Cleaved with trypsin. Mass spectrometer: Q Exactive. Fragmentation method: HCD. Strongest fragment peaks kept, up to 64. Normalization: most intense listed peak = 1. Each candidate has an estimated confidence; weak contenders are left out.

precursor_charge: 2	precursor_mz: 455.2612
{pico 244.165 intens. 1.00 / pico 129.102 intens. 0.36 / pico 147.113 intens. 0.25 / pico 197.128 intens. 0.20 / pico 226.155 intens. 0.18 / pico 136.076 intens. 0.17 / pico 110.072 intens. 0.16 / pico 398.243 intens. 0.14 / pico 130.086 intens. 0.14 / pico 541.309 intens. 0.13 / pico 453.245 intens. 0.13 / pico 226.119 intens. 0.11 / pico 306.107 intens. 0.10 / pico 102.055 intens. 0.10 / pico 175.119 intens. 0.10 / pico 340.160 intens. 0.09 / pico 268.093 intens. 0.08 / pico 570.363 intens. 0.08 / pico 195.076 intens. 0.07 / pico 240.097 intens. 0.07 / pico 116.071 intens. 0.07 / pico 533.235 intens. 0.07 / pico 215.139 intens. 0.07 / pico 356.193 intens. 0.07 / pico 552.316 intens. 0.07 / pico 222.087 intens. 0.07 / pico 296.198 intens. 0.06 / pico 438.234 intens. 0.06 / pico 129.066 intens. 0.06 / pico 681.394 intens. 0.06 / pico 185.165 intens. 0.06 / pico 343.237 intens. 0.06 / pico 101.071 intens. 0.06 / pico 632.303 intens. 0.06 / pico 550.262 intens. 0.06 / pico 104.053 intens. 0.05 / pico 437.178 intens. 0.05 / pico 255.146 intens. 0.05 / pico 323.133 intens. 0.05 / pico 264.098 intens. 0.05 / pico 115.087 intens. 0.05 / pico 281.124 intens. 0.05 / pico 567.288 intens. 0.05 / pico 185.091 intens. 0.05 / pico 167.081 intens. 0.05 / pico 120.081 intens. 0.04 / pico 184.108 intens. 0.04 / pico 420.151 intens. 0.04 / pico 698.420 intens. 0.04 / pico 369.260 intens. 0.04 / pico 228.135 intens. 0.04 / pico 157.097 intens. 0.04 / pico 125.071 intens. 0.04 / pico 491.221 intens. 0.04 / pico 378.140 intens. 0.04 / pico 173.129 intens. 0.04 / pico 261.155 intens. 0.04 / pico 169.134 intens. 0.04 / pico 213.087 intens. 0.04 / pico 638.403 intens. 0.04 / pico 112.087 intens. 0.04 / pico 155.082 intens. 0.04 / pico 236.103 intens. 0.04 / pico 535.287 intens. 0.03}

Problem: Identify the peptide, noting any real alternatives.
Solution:
  NPQNLVPK (0.99)

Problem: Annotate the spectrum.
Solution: 147.113 -> y1 | 244.165 -> y2 | 343.237 -> y3 | 570.363 -> y5 | 698.420 -> y6 | 398.243 -> y7^2 | 340.160 -> b3 | 567.288 -> b5 | 129.102 -> y1-H2O | 130.086 -> y1-NH3 | 226.155 -> y2-H2O | 681.394 -> y6-NH3 | 195.076 -> b2-NH3 | 323.133 -> b3-NH3 | 437.178 -> b4-NH3 | 550.262 -> b5-NH3 | 184.108 -> a2 | 356.193 -> internal QNL | 453.245 -> internal PQNL | 552.316 -> internal PQNLV | 101.071 -> Q immonium

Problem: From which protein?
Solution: La-related protein 1 (larp, Q9VAW5), residues 876 to 883; it is shared, with other genes numbering 1.

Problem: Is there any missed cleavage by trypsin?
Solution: None present.